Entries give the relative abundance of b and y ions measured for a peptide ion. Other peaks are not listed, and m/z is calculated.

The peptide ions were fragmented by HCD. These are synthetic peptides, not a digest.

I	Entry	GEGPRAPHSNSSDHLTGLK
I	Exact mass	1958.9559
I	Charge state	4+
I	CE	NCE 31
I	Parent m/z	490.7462
#M/Z,norm. int.,ion
646.78,100,b13^2
147.11,66,y1
418.27,51,y4
591.97,49,y17^3
567.60,39,b17^3
715.31,37,b14^2
477.21,32,b14^3
531.35,29,y5
568.28,29,b6
401.70,27,b8^2
579.79,27,y11^2
479.25,20,y9^2
187.07,15,b2
536.28,12,y10^2
605.29,12,b18^3
260.20,10,y2
317.22,10,y3
334.71,10,y6^2
445.22,10,b9^2
514.91,10,b15^3
548.59,10,b16^3
648.32,10,y12^2
545.75,7,b11^2
572.96,7,y16^3
771.86,7,b15^2
159.11,5,y3^2
244.09,5,b3
333.17,5,b7^2
497.25,5,b5
502.24,5,b10^2
668.41,5,y6
783.44,5,y7
802.40,5,b8
870.47,5,y8

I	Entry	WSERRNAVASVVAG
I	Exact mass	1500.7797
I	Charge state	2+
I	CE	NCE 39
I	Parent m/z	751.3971
#M/Z,norm. int.,ion
614.84,100,y12^2
579.29,61,b10^2
628.83,29,b11^2
678.36,18,b12^2
147.08,17,y2
535.78,17,b9^2
550.32,17,y11^2
450.73,12,b7^2
500.26,11,b8^2
246.14,8,y3
713.88,8,b13^2
559.26,5,b4

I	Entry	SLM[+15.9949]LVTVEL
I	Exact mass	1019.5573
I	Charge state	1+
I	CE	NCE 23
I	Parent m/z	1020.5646
#M/Z,norm. int.,ion
560.31,100,b5
461.24,50,b4
661.36,45,b6
760.43,35,b7
889.47,34,b8
348.16,15,b3
673.41,5,y6
820.45,3,y7

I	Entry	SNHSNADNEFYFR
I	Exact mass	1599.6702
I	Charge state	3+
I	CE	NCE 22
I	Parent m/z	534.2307
#M/Z,norm. int.,ion
632.32,100,y4
485.25,98,y3
485.19,36,b9^2
322.19,32,y2
726.28,25,b7
969.37,24,b9
761.36,20,y5
363.64,19,b7^2
316.66,18,y4^2
420.67,15,b8^2
611.25,15,b6
840.32,15,b8
875.40,15,y6
540.22,7,b5
175.12,6,y1
438.21,6,y6^2
558.72,6,b10^2
243.13,5,y3^2
306.13,3,b6^2
339.14,3,b3
990.43,3,y7
1116.43,3,b10
202.08,2,b2
381.18,2,y5^2
426.17,2,b4
531.24,1,y8^2
640.25,1,b11^2
700.30,1,y11^2

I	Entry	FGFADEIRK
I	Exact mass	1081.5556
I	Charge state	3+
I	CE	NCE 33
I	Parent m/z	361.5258
#M/Z,norm. int.,ion
731.40,100,y6
660.37,73,y5
545.34,46,y4
205.10,43,b2
416.30,40,y3
366.21,19,y6^2
147.11,13,y1
303.21,13,y2
330.69,10,y5^2
439.74,6,y7^2
273.17,3,y4^2
468.25,3,y8^2
208.65,2,y3^2
352.17,2,b3

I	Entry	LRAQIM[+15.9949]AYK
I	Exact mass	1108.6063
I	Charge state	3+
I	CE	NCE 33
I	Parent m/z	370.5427
#M/Z,norm. int.,ion
469.29,100,b4
147.11,35,y1
310.18,34,y2
381.21,27,y3
270.19,19,b2
582.37,19,b5
341.23,18,b3
528.25,17,y4
235.15,5,b4^2
641.33,2,y5
385.20,1,y6^2
498.77,1,y8^2

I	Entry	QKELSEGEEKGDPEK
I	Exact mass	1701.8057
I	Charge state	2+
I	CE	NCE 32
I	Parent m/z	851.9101
#M/Z,norm. int.,ion
373.21,100,y3
1204.53,38,y11
988.46,30,y9
1446.66,21,y13
1317.62,19,y12
545.26,15,y5
386.20,14,b3
1330.61,14,b12
1117.50,13,y10
787.88,10,y14^2
147.11,9,y1
723.83,9,y13^2
276.16,8,y2
673.35,8,y6
802.39,8,y7
1030.47,7,b9
257.16,6,b2

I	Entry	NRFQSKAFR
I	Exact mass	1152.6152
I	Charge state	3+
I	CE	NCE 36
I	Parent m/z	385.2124
#M/Z,norm. int.,ion
393.22,100,y3
271.15,55,b2
322.19,45,y2
418.22,33,b3
608.35,25,y5
521.32,19,y4
546.28,15,b4
175.12,7,y1
520.29,7,y8^2
633.31,6,b5
136.08,3,b2^2
261.16,3,y4^2
304.68,3,y5^2
736.41,3,y6

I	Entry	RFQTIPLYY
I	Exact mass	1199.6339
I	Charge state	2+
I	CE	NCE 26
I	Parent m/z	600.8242
#M/Z,norm. int.,ion
856.50,100,b7
646.37,76,b5
345.14,38,y2
1019.57,36,b8
555.28,35,y4
182.08,23,y1
372.21,21,b6^2
323.69,6,b5^2
510.29,5,b8^2
428.76,3,b7^2
533.28,3,b4

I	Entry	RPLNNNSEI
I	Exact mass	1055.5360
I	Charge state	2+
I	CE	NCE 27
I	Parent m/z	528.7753
#M/Z,norm. int.,ion
925.45,100,b8
796.41,59,b7
132.10,48,y1
709.37,44,b6
398.71,35,b7^2
463.23,19,b8^2
355.19,17,b6^2
595.33,15,b5
481.29,13,b4
367.25,12,b3
254.16,11,b2
261.14,9,y2
348.18,5,y3
298.17,2,b5^2

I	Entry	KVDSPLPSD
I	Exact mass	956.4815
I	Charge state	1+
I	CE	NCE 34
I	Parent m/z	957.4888
#M/Z,norm. int.,ion
318.13,100,y3
640.37,54,b6
528.27,17,y5
430.23,14,b4
343.20,10,b3
527.28,8,b5
615.30,6,y6
431.21,5,y4
824.45,5,b8
221.08,3,y2
228.17,3,b2
737.42,2,b7
730.33,1,y7